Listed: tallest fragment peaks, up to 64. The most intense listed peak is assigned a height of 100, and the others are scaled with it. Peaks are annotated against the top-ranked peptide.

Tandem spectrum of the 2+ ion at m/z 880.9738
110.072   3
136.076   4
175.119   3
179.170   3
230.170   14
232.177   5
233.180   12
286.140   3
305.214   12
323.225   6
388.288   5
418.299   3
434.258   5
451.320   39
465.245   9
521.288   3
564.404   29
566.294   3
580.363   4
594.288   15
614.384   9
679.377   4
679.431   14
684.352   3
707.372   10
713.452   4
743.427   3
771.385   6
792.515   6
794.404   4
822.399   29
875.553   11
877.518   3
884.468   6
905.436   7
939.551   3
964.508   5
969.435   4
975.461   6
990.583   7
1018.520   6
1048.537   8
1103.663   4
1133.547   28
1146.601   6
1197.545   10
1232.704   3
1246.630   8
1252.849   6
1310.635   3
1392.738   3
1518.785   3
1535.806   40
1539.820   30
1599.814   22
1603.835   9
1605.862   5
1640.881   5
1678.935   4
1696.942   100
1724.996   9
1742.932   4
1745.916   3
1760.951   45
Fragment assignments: 451.32 -> y1 | 564.40 -> y2 | 679.43 -> y3 | 792.52 -> y4 | 939.55 -> y5 | 465.25 -> b1 | 594.29 -> b2 | 707.37 -> b3 | 822.40 -> b4 | 969.44 -> b5 | 1197.55 -> b7 | 1310.64 -> b8 | 875.55 -> y5-CH4SO | 990.58 -> y6-CH4SO | 1103.66 -> y7-CH4SO | 1232.70 -> y8-CH4SO | 905.44 -> b5-CH4SO | 1018.52 -> b6-CH4SO | 1133.55 -> b7-CH4SO | 1246.63 -> b8-CH4SO | 566.29 -> a2 | 679.38 -> a3 | 794.40 -> a4 | 1760.95 -> prec | 305.21 -> intact tag
Interpretation: [+304.2071]-C[+57.0215]EIDM[+15.9949]IDIK[+304.2071] (99%)
Modifications: a TMTpro tag on the N-terminus, carbamidomethylation on C1, oxidation on M5 and a TMTpro tag on K9
Mass error: -0.8 ppm
Explained intensity: 46%
Protein's organism: Python bivittatus
Stretches of unproven order: none

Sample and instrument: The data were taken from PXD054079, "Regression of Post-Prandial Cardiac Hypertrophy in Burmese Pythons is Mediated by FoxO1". The analysed material came from Python bivittatus. Enzyme used for proteolysis: trypsin. The instrument used was Q Exactive HF-X. Charge deconvolution was applied to those fragments whose charge was readable.